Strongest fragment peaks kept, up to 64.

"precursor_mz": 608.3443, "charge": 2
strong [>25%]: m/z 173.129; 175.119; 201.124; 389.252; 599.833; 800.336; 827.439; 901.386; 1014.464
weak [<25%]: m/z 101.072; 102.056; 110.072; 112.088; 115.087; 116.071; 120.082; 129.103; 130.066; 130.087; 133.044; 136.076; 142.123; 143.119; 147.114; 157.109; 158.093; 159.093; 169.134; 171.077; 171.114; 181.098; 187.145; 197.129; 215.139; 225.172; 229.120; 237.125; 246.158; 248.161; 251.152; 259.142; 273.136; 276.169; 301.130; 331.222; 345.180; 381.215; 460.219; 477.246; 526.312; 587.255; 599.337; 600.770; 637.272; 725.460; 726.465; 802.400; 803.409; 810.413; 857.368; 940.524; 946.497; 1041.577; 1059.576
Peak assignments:
175.12 y1 +R
276.17 y2 +T
389.25 y3 +L
381.22 y7(2+)
946.50 y9 +NA
1059.58 y10 +I
526.31 b5
827.44 b8 +VSD
940.52 b9 +L
1041.58 b10 +T
157.11 y1-H2O
158.09 y1-NH3
259.14 y2-NH3
810.41 b8-NH3
599.34 prec-H2O(2+)
599.83 prec-NH3(2+)
112.09 imm(R-NH3)
Proposed peptides: {"RINAAVSDLTR": "99%"}
Calculated mass: 1214.6731 Da
Matched intensity: 29%
Organism: Neurospora crassa
Observed mass: 1214.674 Da
Order not shown by the fragments: N3-A4, V6-D8

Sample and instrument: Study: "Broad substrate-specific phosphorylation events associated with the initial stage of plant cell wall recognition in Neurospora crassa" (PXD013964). The sample was prepared from Neurospora crassa. Experimental condition: strain: FGSC 2489; genotype: wild type; medium: Vogel's salts, pre-grown on 2% sucrose; treatment: D-xylose; dose: 2 mM; time: 2 minute. Digestion of the proteins employed trypsin. These spectra were measured on Q Exactive.